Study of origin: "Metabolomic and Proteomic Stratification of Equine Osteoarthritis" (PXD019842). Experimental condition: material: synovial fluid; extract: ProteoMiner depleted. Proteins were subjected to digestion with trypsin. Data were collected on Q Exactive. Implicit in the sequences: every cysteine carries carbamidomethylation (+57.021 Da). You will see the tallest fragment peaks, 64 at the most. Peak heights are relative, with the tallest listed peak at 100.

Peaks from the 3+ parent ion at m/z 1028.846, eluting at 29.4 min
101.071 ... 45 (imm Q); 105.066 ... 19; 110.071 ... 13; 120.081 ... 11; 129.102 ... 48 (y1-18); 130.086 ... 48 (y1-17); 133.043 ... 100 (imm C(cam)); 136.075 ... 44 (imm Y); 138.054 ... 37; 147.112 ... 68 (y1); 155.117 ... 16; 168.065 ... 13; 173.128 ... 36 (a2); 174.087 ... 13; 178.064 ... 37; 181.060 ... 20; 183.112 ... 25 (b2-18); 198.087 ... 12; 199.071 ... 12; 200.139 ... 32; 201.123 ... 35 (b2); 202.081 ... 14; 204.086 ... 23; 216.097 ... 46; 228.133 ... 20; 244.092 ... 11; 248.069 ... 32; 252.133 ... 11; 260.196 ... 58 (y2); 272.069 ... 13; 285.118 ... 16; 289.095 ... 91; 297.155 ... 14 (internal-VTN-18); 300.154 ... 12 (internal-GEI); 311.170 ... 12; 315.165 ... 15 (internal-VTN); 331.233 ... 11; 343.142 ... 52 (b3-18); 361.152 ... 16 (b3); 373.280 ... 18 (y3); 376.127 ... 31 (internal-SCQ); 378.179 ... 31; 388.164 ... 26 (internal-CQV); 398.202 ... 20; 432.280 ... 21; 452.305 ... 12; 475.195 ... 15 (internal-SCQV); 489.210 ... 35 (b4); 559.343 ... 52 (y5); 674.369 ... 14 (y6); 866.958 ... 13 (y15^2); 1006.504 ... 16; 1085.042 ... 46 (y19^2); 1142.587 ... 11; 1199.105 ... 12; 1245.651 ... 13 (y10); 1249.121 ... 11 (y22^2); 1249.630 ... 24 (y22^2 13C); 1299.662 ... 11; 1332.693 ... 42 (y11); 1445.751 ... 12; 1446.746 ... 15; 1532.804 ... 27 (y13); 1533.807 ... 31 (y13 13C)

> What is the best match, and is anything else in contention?
LSCQVTNLGTYDSLSISWTRQN[Deamidated]GEILK
Confidence in the match: 98%

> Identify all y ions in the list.
y1, y2, y3, y5, y6, y10, y11, y13, y15, y19 and y22.

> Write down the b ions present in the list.
b2, b3 and b4.